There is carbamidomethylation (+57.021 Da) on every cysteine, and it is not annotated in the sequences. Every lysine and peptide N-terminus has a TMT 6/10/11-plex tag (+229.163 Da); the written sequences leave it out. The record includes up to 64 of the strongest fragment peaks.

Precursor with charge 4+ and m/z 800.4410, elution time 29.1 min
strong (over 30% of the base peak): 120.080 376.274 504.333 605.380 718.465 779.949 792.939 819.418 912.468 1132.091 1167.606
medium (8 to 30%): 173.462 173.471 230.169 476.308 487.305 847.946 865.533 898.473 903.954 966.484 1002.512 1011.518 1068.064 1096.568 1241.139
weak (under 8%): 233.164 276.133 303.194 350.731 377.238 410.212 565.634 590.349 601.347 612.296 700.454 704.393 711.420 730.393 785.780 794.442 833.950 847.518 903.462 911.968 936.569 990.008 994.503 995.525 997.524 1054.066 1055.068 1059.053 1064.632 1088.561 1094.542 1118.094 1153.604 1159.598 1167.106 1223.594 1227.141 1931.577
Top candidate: FVNNDFQENKEPTIGAAFLTQK (confidence 99%)
PTMs: only the fixed ones; Chemical formula: C137[13C]12H231N32[15N]3O42; Calculated monoisotopic mass: 3197.7329 Da; Precursor mass error: +0.6 ppm; Bond coverage: 19 of 21; Species: Chaetomium thermophilum
Annotated peaks: 120.080 is immonium F; 230.169 is cleaved tag; 276.133 is int(FQ); 303.194 is y3 2+; 350.731 is y4-H2O 2+; 376.274 is y1; 377.238 is b1; 476.308 is b2; 487.305 is y2-NH3; 504.333 is y2; 590.349 is b3; 601.347 is int(ENK); 605.380 is y3; 700.454 is y4-H2O; 704.393 is b4; 718.465 is y4; 730.393 is int(ENKE); 819.418 is b5; 847.518 is y5-H2O; 847.946 is b10 2+; 865.533 is y5; 903.462 is b11-H2O 2+; 903.954 is b11-NH3 2+; 912.468 is b11 2+; 936.569 is y6; 966.484 is b6; 1002.512 is b13-H2O 2+; 1011.518 is b13 2+; 1059.053 is b14-H2O 2+; 1064.632 is y8; 1068.064 is b14 2+; 1094.542 is b7; 1096.568 is b15 2+; 1132.091 is b16 2+; 1167.606 is b17 2+; 1223.594 is b8; 1241.139 is b18 2+

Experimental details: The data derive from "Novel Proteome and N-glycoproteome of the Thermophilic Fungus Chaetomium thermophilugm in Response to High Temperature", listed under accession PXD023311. Derived from Thermochaetoides thermophila. Sample conditions: strain: CGMCC 3.17990; material: mycelium; medium: CCM medium; time: 3 days growth; temperature: 30, 50 and 55 °C mixed in one TMT set; fraction: 11. Cleavage enzyme: trypsin. Which instrument and fragmentation? Q Exactive Plus and HCD.